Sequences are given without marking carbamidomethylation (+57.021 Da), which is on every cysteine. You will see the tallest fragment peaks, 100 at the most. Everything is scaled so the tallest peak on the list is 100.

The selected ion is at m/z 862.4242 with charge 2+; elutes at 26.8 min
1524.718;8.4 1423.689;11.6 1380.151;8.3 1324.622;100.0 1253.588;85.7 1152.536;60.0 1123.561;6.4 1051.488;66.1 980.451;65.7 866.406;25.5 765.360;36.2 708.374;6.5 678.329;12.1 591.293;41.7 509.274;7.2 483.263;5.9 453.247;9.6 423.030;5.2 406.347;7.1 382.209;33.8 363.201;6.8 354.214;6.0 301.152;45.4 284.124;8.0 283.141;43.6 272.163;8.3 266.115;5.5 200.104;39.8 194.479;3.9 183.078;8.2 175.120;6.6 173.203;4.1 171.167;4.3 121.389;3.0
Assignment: AQTVATTANTSSPMSTR
Reliability: confident
Calculated monoisotopic mass: 1722.8207 Da
Precursor mass error: +7.6 ppm
Intensity explained: 90%
Bond coverage: 13 of 16
Protein's organism: Homo sapiens
Measured neutral mass: 1722.834 Da
Residues the ladder does not order: A1-Q2, P13-M14, S15-T16
What each peak is: y1+ = 175.120 | b2-NH3+ = 183.078 | b2+ = 200.104 | int TVA = 272.163 | b3-H2O+ = 283.141 | b3-NH3+ = 284.124 | b3+ = 301.152 | y3+ = 363.201 | b4-H2O+ = 382.209 | b5-H2O+ = 453.247 | y5+ = 591.293 | y6+ = 678.329 | y7+ = 765.360 | y8+ = 866.406 | y9+ = 980.451 | y10+ = 1051.488 | y11+ = 1152.536 | y12+ = 1253.588 | y13+ = 1324.622 | y14+ = 1423.689

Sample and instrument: The sample comes from Homo sapiens. Cleaved with trypsin. The method of fragmentation was HCD.